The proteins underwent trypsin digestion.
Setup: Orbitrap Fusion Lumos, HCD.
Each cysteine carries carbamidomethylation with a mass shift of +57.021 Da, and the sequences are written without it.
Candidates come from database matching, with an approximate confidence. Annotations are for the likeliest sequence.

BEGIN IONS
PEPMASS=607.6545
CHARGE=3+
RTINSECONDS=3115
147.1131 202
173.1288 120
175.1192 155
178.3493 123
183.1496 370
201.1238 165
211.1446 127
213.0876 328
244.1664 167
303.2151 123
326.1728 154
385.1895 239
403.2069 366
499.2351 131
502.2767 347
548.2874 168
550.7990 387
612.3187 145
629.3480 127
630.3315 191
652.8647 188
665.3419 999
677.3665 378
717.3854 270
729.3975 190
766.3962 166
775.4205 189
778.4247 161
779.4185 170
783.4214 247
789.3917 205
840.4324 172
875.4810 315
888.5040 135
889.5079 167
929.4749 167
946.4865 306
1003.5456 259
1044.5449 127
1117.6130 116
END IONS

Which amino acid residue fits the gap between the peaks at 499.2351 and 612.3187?
The step is 113.0836; leucine or isoleucine (L/I) has residue mass 113.0841 and matches it.

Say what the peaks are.
m/z 665.3419: y(6)
m/z 403.2069: y(4)
m/z 502.2767: y(5)
m/z 875.4810: y(8)
m/z 946.4865: b(7)
m/z 783.4214: b(6)
m/z 766.3962: b(6)-NH3
m/z 778.4247: y(7)
m/z 175.1192: y(1)
m/z 612.3187: b(5)
m/z 499.2351: b(4)

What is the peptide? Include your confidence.
DVHFLK[+43.0058]YPIYVGGNR (fairly confident)